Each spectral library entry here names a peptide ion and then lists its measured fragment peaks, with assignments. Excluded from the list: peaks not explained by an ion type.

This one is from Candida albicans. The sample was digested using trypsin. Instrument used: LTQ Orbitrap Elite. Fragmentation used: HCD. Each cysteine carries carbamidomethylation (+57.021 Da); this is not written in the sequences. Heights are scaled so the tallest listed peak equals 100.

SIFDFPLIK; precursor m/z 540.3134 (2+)
(173.130, 100) <a2>
(120.082, 88) <imm(F)>
(470.337, 17) <y4>
(201.125, 15) <b2>
(879.501, 14) <y7>
(211.145, 14) <int(PL)>
(617.407, 11) <y5>
(147.114, 10) <y1>
(129.103, 9) <y1-H2O>
(260.199, 9) <y2>
(183.150, 8) <int(PL-CO)>
(263.106, 6) <int(FD)>
(130.087, 6) <y1-NH3>
(233.167, 6) <int(IF-CO)>
(732.438, 5) <y6>
(360.156, 5) <int(DFP)>
(358.214, 5) <int(FPL)>
(507.224, 4) <int(FDFP)>
(324.230, 4) <int(PLI)>
(261.161, 4) <int(IF)>
Confidence: 99%

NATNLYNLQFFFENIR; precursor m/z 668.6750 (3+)
(120.082, 100) <imm(F)>
(136.077, 45) <imm(Y)>
(972.500, 42) <y7>
(678.361, 39) <y5>
(825.431, 37) <y6>
(158.093, 19) <a2>
(175.120, 18) <y1>
(531.291, 17) <y4>
(514.266, 17) <b5>
(186.089, 13) <b2>
(101.072, 13) <imm(Q)>
(200.141, 13) <int(NL-CO)>
(267.151, 12) <int(FF-CO)>
(1100.559, 12) <y8>
(402.249, 11) <y3>
(228.136, 10) <int(NL)>
(216.099, 10) <int(TN)>
(278.116, 8) <int(YN)>
(497.239, 7) <b5-NH3>
(295.146, 7) <int(FF)>
(1083.537, 6) <y8-NH3>
(774.347, 6) <b7-NH3>
(791.371, 6) <b7>
(173.093, 6) <int(AT)>
(329.184, 5) <int(TNL)>
(269.126, 5) <b3-H2O>
(401.180, 5) <b4>
(242.151, 5) <int(LQ)>
(102.056, 4) <imm(E)>
(287.137, 4) <b3>
(904.456, 4) <b8>
Confidence: 99%